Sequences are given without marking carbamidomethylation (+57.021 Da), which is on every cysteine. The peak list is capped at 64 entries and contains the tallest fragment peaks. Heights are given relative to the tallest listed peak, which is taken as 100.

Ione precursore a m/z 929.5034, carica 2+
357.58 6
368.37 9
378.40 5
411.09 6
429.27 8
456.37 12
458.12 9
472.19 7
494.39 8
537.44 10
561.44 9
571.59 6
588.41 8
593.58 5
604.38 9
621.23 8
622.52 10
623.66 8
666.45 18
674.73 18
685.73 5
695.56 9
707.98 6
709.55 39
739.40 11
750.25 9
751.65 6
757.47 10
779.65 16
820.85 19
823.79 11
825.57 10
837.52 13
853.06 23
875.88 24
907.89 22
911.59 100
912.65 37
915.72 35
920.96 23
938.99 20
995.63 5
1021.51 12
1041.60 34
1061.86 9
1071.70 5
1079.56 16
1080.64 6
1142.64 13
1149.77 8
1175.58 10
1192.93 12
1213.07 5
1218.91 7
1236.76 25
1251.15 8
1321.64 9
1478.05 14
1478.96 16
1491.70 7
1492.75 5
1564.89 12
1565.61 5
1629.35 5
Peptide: [Delta:H(2)C(2)]-VLQGLEIELQSQLSM[Oxidation]K
Confidence: probable, 85%
Calculated mass: 1856.9918 Da; Error: +0.3 ppm; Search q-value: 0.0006; From protein: Keratin, type I cytoskeletal 16 (KRT16, P08779); Taxon: Homo sapiens; Precursor neutral mass: 1856.992 Da
Annotation: y6 at 709.55, b11 at 1236.76, b6 at 666.45, b7 at 779.65, y9 at 1079.56, b13 at 1478.05, y7 at 837.52, b9 at 1021.51, y10 at 1192.93, b14 at 1564.89, y10-NH3 at 1175.58, y5 at 622.52, b5 at 537.44, y5-H2O at 604.38, y11 at 1321.64, y4 at 494.39, b10 at 1149.77, b11-H2O at 1218.91, y13 at 1491.70, y9 isotope at 1080.64, a7 at 751.65, y13 isotope at 1492.75

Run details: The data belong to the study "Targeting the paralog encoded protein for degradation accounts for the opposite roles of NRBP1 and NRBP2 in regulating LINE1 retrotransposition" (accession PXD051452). This sample is of Homo sapiens origin. Sample details: strain: MCF-7; material: cells; extract: immunoprecipitate, in-gel trypsin digest. Peptides were produced with trypsin as the protease. Expect fragment mass errors of up to 0.5 m/z.